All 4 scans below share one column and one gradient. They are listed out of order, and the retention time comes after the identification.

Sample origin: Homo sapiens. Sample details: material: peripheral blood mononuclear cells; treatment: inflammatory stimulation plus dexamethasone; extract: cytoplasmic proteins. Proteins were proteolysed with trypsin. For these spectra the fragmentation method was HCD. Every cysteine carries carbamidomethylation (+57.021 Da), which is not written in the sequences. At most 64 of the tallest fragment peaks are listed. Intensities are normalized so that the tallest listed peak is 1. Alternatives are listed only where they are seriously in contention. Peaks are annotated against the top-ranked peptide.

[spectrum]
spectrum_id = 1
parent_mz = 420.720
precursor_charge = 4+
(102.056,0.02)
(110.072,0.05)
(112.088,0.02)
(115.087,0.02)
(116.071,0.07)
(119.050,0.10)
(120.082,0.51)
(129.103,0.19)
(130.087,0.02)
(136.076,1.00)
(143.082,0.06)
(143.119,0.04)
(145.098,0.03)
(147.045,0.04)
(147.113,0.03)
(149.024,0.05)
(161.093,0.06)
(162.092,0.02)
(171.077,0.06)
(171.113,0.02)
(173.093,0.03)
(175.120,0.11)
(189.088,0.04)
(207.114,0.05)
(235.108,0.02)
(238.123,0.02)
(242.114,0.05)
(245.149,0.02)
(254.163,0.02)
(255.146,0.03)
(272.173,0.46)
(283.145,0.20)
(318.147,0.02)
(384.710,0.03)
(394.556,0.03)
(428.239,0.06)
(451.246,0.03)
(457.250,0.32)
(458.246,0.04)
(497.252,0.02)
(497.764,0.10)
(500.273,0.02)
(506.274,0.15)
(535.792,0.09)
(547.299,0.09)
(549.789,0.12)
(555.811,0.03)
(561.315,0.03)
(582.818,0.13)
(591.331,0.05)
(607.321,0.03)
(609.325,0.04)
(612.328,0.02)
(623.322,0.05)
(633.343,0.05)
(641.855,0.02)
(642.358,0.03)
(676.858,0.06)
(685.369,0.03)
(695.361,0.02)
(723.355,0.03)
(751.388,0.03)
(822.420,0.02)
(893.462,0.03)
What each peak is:
  102.056 Imm-E
  112.088 Imm-R-NH3
  120.082 Imm-F
  136.076 Imm-Y
  143.119 AV-CO internal
  145.098 TA-CO internal
  161.093 ST-CO internal
  171.077 ST-H2O internal
  171.113 AV internal
  173.093 TA internal
  175.120 y1
  189.088 ST internal
  207.114 FS-CO internal
  235.108 FS internal
  254.163 y2-H2O
  255.146 y2-NH3
  272.173 y2
  283.145 a2
  384.710 y7²⁺
  394.556 y11³⁺
  428.239 y12³⁺
  457.250 y13³⁺
  497.252 PGRGE internal
  497.764 y9-NH3²⁺
  506.274 y9²⁺
  547.299 y10-NH3²⁺
  555.811 y10²⁺
  582.818 y11-NH3²⁺
  591.331 y11²⁺
  633.343 y12-NH3²⁺
  641.855 y12²⁺
  642.358 y12²⁺ isotope
  676.858 y13-NH3²⁺
  685.369 y13²⁺
  751.388 y7-NH3
Best match: YFSTAVSRPGRGEPR
Estimated probability: 0.99
Elution time: 6.6 minutes

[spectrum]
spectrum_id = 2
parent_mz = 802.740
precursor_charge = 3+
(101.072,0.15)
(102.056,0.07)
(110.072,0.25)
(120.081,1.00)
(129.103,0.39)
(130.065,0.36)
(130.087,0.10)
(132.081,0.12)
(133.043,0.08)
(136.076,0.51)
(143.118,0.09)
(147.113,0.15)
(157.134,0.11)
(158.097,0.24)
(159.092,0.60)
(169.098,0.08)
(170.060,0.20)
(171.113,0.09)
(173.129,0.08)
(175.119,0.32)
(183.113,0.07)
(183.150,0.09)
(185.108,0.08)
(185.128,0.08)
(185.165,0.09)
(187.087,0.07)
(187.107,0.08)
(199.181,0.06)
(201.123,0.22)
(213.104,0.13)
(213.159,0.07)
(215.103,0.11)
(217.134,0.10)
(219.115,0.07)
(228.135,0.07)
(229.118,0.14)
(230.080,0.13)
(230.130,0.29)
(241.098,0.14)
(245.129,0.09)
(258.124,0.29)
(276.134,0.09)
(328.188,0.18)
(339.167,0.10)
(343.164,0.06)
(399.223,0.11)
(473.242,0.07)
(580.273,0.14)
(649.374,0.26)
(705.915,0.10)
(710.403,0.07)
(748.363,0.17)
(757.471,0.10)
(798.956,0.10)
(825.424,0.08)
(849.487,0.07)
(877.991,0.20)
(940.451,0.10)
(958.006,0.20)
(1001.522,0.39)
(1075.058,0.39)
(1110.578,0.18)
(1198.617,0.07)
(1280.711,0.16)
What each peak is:
  102.056 Imm-E
  120.081 Imm-F
  133.043 Imm-C(cam)
  143.118 AV-CO internal
  157.134 LA-CO internal
  159.092 Imm-W
  171.113 AV internal
  175.119 y1
  185.128 LA internal
  219.115 AF internal
  230.130 a2
  258.124 b2
  649.374 y11²⁺
  705.915 y12²⁺
  757.471 y6
  798.956 y13²⁺
  849.487 y14²⁺
  877.991 y15²⁺
  958.006 y16²⁺
  1001.522 y17²⁺
  1075.058 y18²⁺
  1110.578 y19²⁺
  1280.711 y11-NH3
Best match: WAFSCGTWLPSRAEWLLAVR
Estimated probability: 0.90
Elution time: 221.3 minutes

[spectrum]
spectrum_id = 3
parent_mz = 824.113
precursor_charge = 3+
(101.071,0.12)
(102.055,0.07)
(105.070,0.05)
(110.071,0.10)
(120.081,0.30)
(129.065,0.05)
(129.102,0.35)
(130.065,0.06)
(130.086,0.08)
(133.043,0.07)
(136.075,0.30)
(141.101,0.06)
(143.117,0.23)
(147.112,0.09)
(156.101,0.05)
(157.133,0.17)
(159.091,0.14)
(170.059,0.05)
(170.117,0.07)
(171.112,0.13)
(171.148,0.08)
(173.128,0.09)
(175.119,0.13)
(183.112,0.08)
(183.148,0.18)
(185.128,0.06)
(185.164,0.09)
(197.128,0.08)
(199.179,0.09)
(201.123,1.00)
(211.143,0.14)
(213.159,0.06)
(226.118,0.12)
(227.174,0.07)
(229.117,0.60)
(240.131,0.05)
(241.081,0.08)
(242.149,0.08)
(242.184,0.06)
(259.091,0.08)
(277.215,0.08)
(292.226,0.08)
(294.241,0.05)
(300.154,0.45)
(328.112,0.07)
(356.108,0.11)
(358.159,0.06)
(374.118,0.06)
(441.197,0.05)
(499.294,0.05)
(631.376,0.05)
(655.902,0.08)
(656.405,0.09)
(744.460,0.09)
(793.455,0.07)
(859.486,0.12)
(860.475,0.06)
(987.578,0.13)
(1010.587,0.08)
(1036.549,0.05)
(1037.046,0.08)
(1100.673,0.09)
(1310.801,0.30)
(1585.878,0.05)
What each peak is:
  102.055 Imm-E
  175.119 y1
  201.123 a2
  229.117 b2
  300.154 b3
  356.108 EED-H2O internal
  358.159 VEE internal
  374.118 EED internal
  631.376 y5
  655.902 y11²⁺
  656.405 y11²⁺ isotope
  744.460 y6
  793.455 y14²⁺
  859.486 y7
  987.578 y8
  1036.549 y18²⁺
  1037.046 y18²⁺ isotope
  1100.673 y9
  1310.801 y11
Best match: DIAVEEDLSSTPLLKDLLELTR
Estimated probability: 0.99
Elution time: 238.3 minutes

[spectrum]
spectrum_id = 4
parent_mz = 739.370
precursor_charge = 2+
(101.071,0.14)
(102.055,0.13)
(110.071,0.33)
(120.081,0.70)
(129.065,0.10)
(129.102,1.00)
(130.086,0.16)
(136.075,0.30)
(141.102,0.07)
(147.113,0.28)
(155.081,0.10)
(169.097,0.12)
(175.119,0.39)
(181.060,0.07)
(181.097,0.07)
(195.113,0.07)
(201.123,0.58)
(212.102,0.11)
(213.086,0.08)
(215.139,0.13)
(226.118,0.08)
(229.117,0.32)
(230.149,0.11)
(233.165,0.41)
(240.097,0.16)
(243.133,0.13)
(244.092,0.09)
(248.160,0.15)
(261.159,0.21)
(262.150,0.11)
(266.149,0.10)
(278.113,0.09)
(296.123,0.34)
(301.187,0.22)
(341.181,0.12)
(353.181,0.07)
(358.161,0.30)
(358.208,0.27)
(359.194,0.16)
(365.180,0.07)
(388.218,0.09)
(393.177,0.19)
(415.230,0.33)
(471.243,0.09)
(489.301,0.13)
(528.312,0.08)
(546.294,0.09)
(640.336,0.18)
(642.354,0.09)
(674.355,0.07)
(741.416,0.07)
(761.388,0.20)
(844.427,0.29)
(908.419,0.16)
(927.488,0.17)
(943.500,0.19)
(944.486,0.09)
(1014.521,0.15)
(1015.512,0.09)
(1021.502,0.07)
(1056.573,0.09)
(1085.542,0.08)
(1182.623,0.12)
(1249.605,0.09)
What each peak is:
  101.071 Imm-Q
  102.055 Imm-E
  129.102 y1-H2O
  130.086 y1-NH3
  147.113 y1
  181.060 b2-H2O
  261.159 y2
  266.149 PPA internal
  278.113 b3-H2O
  296.123 b3
  341.181 y3-NH3
  353.181 SPPA internal
  358.208 y3
  365.180 a4
  393.177 b4
  415.230 y4
  528.312 y5
  640.336 y13²⁺
  642.354 y6
  741.416 y7
  927.488 y9
  1014.521 y10
  1182.623 y12
Best match: (pyro)-QSPPASGEVNLGPNK
Estimated probability: 0.99
Elution time: 65.9 minutes